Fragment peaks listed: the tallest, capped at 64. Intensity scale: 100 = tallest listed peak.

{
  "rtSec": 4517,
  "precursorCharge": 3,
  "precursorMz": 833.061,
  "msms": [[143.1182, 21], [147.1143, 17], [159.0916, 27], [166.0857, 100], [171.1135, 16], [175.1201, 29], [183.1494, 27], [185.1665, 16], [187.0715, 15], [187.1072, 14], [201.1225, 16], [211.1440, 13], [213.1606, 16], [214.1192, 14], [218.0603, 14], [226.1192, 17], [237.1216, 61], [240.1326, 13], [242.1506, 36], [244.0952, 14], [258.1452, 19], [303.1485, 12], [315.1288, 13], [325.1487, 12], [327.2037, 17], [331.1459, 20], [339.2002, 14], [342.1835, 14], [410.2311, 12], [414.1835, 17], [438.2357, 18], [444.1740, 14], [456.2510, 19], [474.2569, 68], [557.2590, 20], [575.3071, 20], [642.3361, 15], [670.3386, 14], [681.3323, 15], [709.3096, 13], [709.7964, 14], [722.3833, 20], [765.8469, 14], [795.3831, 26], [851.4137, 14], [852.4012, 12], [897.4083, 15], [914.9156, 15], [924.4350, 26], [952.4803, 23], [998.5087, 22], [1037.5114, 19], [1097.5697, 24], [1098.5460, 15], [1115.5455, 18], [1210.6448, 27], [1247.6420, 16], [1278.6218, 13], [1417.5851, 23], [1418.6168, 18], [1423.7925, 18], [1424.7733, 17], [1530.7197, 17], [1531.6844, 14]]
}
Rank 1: ADQELLMYSHDNIIC[Carbamidomethyl]GITSVAF (90%)
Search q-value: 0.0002 | Protein: Guanine nucleotide-binding protein G(I)/G(S)/G(T) subunit beta-2 (GNB2, P62879)
Fragment ions: y(1) +F 166.0857; y(2) +A 237.1216; b(2) +AD 187.0715; b(3) +Q 315.1288; b(4) +E 444.1740; b(5) +L 557.2590; b(6) +L 670.3386; b(12) 1417.5851; b(12) 2+ 709.3096; b(13) +I 1530.7197; b(13) 2+ 765.8469; internal SVA-H2O 240.1326; internal SVA 258.1452

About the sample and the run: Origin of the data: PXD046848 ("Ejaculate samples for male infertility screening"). Organism: Homo sapiens. Conditions of this sample: material: seminal plasma; clinical group: healthy normozoospermic fertile. Enzymatic digestion was performed using trypsin. Mass spectrometer: Q Exactive HF.